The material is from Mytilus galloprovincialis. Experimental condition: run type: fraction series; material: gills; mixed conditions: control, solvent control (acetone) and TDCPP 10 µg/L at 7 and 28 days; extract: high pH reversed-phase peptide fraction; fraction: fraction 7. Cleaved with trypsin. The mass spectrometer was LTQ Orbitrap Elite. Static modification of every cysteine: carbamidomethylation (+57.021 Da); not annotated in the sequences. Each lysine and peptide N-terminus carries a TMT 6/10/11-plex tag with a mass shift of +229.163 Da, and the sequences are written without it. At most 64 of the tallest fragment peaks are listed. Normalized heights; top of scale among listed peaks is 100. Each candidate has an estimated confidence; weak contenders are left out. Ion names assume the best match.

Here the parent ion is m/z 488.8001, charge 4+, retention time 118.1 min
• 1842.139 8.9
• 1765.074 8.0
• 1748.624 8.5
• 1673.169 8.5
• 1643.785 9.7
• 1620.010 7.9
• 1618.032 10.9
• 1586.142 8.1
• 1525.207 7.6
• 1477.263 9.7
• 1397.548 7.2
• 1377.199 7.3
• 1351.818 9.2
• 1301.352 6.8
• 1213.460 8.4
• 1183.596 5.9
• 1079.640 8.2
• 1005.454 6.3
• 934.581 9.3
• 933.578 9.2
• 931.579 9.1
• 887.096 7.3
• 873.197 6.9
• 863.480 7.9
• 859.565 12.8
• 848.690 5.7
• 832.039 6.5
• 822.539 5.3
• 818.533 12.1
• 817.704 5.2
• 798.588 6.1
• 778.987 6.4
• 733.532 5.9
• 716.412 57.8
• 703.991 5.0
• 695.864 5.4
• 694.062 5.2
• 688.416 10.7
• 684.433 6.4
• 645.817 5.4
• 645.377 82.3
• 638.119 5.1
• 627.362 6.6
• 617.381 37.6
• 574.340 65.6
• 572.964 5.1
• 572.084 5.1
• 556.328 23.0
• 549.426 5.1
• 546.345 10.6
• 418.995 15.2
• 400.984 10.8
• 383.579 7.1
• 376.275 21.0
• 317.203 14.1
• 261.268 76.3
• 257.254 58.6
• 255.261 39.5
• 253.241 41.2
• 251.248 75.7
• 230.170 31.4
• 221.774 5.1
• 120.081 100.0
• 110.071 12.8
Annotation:
120.081 → imm(F)
230.170 → tag ion
317.203 → b1
376.275 → y1
546.345 → a4
556.328 → b4-H2O
574.340 → b4
617.381 → a5
627.362 → b5-H2O
645.377 → b5
688.416 → a6
716.412 → b6
733.532 → y2
863.480 → b7
Assignment: SIGSAAFNELKK
Chance of being right: 99%
Modified residues: only the fixed ones
Calculated monoisotopic mass: 1951.1711 Da
Precursor error: +0.1 ppm
Explained intensity: 43%
Bond coverage: 7 of 11
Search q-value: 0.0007